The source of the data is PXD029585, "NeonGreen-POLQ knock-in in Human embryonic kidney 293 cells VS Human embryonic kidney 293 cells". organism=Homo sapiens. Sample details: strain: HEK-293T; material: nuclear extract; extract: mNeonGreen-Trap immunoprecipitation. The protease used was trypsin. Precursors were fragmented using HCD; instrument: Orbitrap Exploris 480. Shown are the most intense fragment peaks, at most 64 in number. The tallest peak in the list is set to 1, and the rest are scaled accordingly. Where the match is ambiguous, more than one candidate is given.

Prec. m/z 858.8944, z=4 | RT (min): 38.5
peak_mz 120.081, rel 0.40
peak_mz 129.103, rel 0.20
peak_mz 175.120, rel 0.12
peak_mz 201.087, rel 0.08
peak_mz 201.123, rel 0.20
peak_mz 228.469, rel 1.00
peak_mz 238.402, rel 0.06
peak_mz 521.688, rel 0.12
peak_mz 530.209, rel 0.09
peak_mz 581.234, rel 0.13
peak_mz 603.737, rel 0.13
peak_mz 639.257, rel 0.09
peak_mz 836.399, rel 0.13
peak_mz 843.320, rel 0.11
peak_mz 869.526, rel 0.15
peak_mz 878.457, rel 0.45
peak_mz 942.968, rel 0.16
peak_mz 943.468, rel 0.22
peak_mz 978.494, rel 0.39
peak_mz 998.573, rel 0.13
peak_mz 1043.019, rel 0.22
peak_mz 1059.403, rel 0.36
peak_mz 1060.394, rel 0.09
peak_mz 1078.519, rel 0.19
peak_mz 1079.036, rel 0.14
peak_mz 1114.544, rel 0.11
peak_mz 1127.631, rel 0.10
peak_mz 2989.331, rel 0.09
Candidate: DSSHNSTNSEFAAEAEGQNDTIEEPNKVQKR, strong, 90%
Chemical formula: C139H218N44O58; Calculated mass: 3431.5462 Da; Precursor mass error: +0.7 ppm; Explained intensity: 64%; Bonds covered: 12 of 30; Protein's organism: Homo sapiens; Observed mass: 3431.548 Da; Residues the ladder does not order: D1-N8, S9-E10, G17-I22, P25-K30
Fragment annotation:
120.08  Imm-F
175.12  y1
201.09  internal-AE
521.69  b10-17^2+
530.21  b10^2+
603.74  b11^2+
639.26  b12^2+
843.32  b8
869.53  y7
878.46  y15^2+
942.97  y16^2+
943.47  y16^2+ iso1
978.49  y17^2+
998.57  y8
1043.02  y18^2+
1059.40  b10
1078.52  y19^2+
1127.63  y9
2989.33  y27-17